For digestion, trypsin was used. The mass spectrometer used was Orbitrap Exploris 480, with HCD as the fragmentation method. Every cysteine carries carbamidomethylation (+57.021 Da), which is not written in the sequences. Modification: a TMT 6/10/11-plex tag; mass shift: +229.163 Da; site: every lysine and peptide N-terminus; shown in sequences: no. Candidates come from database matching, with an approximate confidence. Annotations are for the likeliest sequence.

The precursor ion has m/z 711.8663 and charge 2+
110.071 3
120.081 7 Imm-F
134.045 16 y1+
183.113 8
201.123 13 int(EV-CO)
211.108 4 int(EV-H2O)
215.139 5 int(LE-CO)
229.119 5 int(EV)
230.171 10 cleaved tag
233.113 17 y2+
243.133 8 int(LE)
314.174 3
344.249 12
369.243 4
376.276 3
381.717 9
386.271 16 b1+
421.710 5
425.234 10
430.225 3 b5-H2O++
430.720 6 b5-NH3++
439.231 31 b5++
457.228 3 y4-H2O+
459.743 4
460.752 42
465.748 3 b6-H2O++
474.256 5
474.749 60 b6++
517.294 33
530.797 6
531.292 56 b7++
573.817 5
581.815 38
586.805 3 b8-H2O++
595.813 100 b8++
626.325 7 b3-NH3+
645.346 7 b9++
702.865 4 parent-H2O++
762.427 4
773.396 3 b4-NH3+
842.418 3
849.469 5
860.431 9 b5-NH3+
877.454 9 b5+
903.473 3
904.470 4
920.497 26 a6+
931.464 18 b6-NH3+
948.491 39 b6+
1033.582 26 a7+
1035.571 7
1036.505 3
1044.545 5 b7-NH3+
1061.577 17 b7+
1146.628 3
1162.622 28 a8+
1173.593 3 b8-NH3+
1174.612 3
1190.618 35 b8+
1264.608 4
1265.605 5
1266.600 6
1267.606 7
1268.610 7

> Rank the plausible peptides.
RPCFSALEVD (confidence 99%)

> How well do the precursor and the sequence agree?
The m/z calculates to 711.8661, so the error is +0.3 ppm.

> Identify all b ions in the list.
b1, b5, b6, b7, b8 and b9.

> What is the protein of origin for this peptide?
Albumin (ALB, P02768), residues 509 to 518.